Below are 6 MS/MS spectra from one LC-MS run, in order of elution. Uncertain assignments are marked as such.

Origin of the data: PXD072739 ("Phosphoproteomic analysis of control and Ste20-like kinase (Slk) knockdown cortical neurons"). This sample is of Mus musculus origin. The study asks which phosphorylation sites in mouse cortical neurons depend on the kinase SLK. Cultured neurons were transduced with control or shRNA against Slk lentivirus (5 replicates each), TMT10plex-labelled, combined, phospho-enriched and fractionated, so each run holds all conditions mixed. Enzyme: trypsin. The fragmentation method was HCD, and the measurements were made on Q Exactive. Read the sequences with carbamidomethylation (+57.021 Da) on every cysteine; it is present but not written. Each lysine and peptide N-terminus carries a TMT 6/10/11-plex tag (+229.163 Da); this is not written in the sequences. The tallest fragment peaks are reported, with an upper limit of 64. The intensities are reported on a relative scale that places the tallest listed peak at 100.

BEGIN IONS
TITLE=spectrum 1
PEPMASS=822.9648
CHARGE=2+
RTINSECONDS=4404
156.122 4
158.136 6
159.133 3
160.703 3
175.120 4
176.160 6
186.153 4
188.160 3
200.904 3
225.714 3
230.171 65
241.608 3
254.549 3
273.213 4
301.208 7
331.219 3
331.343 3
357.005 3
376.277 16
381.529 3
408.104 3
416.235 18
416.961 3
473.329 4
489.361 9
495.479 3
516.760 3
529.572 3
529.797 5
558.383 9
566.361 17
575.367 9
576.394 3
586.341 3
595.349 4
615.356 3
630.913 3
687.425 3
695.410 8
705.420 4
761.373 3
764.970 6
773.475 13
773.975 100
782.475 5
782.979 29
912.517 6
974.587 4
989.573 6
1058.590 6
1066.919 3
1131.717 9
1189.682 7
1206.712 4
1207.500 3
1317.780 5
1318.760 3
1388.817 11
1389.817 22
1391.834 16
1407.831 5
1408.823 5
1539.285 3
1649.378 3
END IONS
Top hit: ADSKES[Phospho]LK
Confidence in the match: 95%
Peaks accounted for: 773.975 [prec-H3PO4(2+)] | 230.171 [whole tag] | 416.235 [b_2] | 566.361 [y_6-H3PO4(2+)] | 376.277 [y_1] | 1131.717 [y_6-H3PO4] | 489.361 [y_2] | 558.383 [y_3-H3PO4] | 301.208 [b_1] | 1058.590 [b_6-H3PO4] | 989.573 [b_5] | 529.797 [b_6-H3PO4(2+)] | 273.213 [a_1] | 687.425 [y_4-H3PO4] | 586.341 [b_7-H3PO4(2+)] | 615.356 [y_6(2+)]

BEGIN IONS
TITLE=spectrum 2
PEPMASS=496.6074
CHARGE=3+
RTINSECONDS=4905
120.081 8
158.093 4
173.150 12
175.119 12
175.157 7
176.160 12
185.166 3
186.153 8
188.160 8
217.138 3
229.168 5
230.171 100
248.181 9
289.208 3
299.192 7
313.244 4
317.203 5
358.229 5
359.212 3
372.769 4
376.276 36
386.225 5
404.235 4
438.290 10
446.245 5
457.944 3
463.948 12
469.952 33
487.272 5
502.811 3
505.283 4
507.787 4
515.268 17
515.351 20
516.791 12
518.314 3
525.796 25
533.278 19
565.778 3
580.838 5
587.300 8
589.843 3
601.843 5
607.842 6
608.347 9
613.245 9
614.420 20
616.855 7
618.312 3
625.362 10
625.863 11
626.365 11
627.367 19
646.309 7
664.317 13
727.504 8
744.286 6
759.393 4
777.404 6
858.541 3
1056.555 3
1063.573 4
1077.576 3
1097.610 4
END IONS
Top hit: SS[Phospho]EMLVRK
Confidence in the match: 90%
Other contenders: S[Phospho]SEMLVRK (confidence 10%)
The peaks do not settle the modification site.
Peaks accounted for for the leading candidate: 230.171 [whole tag] | 376.276 [y_1] | 614.420 [y_3-NH3] | 515.351 [y_2-NH3] | 515.268 [b_3-H3PO4] | 463.948 [prec-H3PO4(3+)] | 438.290 [y_5(2+)] | 613.245 [b_3] | 727.504 [y_4-NH3] | 646.309 [b_4-H3PO4] | 744.286 [b_4] | 386.225 [b_2-H3PO4] | 317.203 [b_1] | 372.769 [y_4(2+)] | 759.393 [b_5-H3PO4] | 507.787 [b_7-H3PO4(2+)] | 858.541 [y_5-NH3] | 289.208 [a_1] | 502.811 [y_6(2+)]

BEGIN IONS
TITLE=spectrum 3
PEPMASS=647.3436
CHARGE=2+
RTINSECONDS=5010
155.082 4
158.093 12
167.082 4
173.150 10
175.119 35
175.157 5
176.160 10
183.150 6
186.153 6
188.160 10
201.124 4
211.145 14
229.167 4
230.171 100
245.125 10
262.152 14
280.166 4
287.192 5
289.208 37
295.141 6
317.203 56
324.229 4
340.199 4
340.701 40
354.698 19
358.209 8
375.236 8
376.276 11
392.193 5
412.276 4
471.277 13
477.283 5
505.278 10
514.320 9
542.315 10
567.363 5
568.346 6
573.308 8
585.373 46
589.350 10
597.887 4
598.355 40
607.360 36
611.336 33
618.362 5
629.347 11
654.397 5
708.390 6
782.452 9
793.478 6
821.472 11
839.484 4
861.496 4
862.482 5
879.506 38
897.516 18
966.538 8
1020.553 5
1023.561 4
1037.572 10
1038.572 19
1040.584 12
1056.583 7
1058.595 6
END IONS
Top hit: SPGAS[Phospho]PLLSR
Confidence in the match: 99%
Peaks accounted for: 230.171 [whole tag] | 317.203 [b_1] | 585.373 [y_5] | 598.355 [prec-H3PO4(2+)] | 879.506 [y_9-H3PO4] | 289.208 [a_1] | 175.119 [y_1] | 611.336 [b_5-H3PO4] | 262.152 [y_2] | 211.145 [int. PL] | 471.277 [b_3] | 158.093 [y_1-NH3] | 821.472 [b_7-H3PO4] | 542.315 [b_4] | 245.125 [y_2-NH3] | 514.320 [a_4] | 782.452 [y_8-H3PO4] | 375.236 [y_3] | 358.209 [y_3-NH3] | 708.390 [b_6-H3PO4] | 183.150 [int. PL-CO] | 568.346 [y_5-NH3] | 567.363 [y_5-H2O] | 654.397 [y_6-H3PO4] | 324.229 [int. PLL] | 155.082 [int. PG] | 201.124 [int. LS]

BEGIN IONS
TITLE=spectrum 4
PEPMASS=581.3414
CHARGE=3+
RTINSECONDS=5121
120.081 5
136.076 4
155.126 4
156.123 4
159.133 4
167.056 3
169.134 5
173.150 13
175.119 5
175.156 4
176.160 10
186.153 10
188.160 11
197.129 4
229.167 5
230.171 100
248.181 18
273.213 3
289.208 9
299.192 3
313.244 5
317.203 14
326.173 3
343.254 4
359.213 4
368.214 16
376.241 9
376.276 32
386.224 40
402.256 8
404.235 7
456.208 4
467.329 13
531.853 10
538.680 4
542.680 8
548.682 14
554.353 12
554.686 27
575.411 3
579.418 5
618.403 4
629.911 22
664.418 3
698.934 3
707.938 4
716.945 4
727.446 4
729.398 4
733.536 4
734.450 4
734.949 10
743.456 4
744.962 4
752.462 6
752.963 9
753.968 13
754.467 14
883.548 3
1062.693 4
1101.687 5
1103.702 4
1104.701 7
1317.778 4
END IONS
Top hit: SS[Phospho]PVESLKK
Confidence in the match: 98%
Peaks accounted for: 230.171 [whole tag] | 386.224 [b_2-H3PO4] | 376.276 [y_1] | 629.911 [y_7(2+)] | 317.203 [b_1] | 548.682 [prec-H3PO4(3+)] | 467.329 [y_4(2+)] | 531.853 [y_5(2+)] | 289.208 [a_1] | 733.536 [y_2] | 1062.693 [y_5] | 456.208 [a_2] | 664.418 [y_8-H3PO4(2+)] | 883.548 [int. PVESLK] | 326.173 [int. PVE]

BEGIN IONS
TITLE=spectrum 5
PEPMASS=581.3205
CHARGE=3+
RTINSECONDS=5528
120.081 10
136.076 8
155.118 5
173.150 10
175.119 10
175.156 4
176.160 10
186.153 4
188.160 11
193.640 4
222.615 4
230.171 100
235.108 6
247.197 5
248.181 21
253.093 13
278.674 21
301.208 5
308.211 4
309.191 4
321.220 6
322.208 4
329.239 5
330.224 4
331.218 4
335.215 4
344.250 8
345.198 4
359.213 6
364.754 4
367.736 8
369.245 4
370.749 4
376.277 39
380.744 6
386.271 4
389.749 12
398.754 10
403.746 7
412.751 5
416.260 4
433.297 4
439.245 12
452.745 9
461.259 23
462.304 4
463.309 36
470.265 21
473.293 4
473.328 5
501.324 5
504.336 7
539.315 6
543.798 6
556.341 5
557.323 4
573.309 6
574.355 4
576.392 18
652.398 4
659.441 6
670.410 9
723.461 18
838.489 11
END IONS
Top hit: RTS[Phospho]IHDFLSK
Confidence in the match: 75%
Other contenders: RT[Phospho]SIHDFLSK (confidence 20%)
The peaks do not settle the modification site.
Peaks accounted for for the leading candidate: 230.171 [whole tag] | 376.277 [y_1] | 463.309 [y_2] | 461.259 [b_6-H3PO4(2+)] | 278.674 [b_3-H3PO4(2+)] | 723.461 [y_4] | 576.392 [y_3] | 838.489 [y_5] | 120.081 [imm(F)] | 403.746 [b_5-H3PO4(2+)] | 556.341 [b_3-H3PO4] | 193.640 [b_1(2+)] | 335.215 [b_4-H3PO4(2+)] | 386.271 [b_1]

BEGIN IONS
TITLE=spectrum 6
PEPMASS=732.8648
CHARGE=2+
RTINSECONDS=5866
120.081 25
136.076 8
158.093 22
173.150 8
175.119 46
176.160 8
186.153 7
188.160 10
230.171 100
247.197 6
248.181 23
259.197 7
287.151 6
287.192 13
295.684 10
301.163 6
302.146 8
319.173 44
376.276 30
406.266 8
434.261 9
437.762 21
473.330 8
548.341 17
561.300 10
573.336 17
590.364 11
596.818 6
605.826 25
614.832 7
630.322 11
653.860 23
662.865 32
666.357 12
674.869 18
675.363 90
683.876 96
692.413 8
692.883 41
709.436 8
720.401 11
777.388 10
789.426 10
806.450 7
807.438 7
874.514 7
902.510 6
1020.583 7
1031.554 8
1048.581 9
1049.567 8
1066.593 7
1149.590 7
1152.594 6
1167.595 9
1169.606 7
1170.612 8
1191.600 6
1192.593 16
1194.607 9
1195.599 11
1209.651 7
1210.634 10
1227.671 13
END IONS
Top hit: GFRFS[Phospho]LEGSR
Confidence in the match: 85%
Other contenders: GFRFSLEGS[Phospho]R (confidence 10%)
The peaks do not settle the modification site.
Peaks accounted for for the leading candidate: 230.171 [whole tag] | 683.876 [prec-H3PO4(2+)] | 175.119 [y_1] | 319.173 [y_3] | 120.081 [imm(F)] | 158.093 [y_1-NH3] | 573.336 [b_3-NH3] | 287.192 [b_1] | 630.322 [y_6-H3PO4] | 590.364 [b_3] | 720.401 [b_4-NH3] | 561.300 [y_5] | 777.388 [y_7-H3PO4] | 1048.581 [b_7-H3PO4] | 434.261 [b_2] | 302.146 [y_3-NH3] | 406.266 [a_2] | 259.197 [a_1] | 806.450 [b_5-H3PO4] | 596.818 [b_9-H3PO4(2+)] | 301.163 [y_3-H2O]